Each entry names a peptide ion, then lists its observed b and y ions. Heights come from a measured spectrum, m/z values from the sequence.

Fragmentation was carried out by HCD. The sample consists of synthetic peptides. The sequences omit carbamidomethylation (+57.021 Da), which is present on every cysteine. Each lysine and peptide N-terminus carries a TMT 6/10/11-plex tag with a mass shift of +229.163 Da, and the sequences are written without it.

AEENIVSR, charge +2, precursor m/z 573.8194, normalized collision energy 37
'673.335','100' b(4)
'175.119','85' y(1)
'786.419','72' b(5)
'972.520','31' b(7)
'885.488','30' b(6)
'559.292','29' b(3)
'588.346','21' y(5)
'846.432','21' y(7)
'717.389','20' y(6)
'301.207','15' b(1)
'430.250','11' b(2)
'262.151','9' y(2)
'361.219','6' y(3)

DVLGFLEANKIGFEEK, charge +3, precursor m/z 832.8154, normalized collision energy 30
'345.197','100' b(1)
'773.456','100' b(10)(2+)
'444.266','88' b(2)
'829.998','75' b(11)(2+)
'838.451','75' y(5)
'376.276','62' y(1)
'557.350','62' b(3)
'747.440','62' y(9)(2+)
'505.318','38' y(2)
'970.548','38' y(13)(2+)
'614.371','25' b(4)
'634.361','25' y(3)
'654.900','25' y(7)(2+)
'711.922','25' y(8)(2+)
'761.440','25' b(5)
'781.429','25' y(4)
'811.961','25' y(10)(2+)
'858.508','25' b(12)(2+)
'868.503','25' y(11)(2+)
'951.535','25' y(6)
'1027.090','25' y(14)(2+)
'1076.625','25' y(15)(2+)
'874.524','12' b(6)
'996.564','12' b(14)(2+)
'1003.566','12' b(7)
'1061.085','12' b(15)(2+)

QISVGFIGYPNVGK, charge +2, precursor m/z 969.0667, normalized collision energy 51
'358.229','100' b(1)
'558.345','35' b(3)
'471.313','30' b(2)
'714.435','19' b(5)
'433.297','13' y(2)
'376.276','9' y(1)
'657.413','8' b(4)
'532.366','4' y(3)
'861.503','4' b(6)
'743.461','3' y(5)
'646.409','2' y(4)

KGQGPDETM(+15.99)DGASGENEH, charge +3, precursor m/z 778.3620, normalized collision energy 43
'521.308','100' b(6)(2+)
'156.077','94' y(1)
'585.830','32' b(7)(2+)
'636.353','27' b(8)(2+)
'415.268','12' b(4)(2+)
'386.758','11' b(3)(2+)
'399.162','10' y(3)
'587.428','10' b(1)
'285.119','8' y(2)
'772.508','8' b(3)
'1041.609','7' b(6)
'585.226','6' y(5)
'795.895','6' b(11)(2+)
'672.258','5' y(6)
'767.385','5' b(10)(2+)
'644.450','4' b(2)
'294.218','3' b(1)(2+)
'322.728','3' b(2)(2+)
'463.795','3' b(5)(2+)
'800.317','3' y(8)
'1170.652','3' b(7)
'528.205','2' y(4)
'709.871','2' b(9)(2+)
'829.530','2' b(4)
'831.414','2' b(12)(2+)
'915.344','2' y(9)
'743.295','1' y(7)
'1271.700','1' b(8)

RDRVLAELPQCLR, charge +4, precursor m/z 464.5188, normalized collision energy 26
'535.319','100' b(7)(2+)
'591.861','95' b(8)(2+)
'337.176','67' y(5)(2+)
'357.215','54' b(7)(3+)
'394.910','52' b(8)(3+)
'673.345','46' y(5)
'448.234','30' y(3)
'576.292','24' y(4)
'469.947','9' b(10)(3+)
'427.261','8' b(9)(3+)
'175.119','4' y(1)
'288.203','4' y(2)
'470.798','3' b(6)(2+)
'704.417','3' b(10)(2+)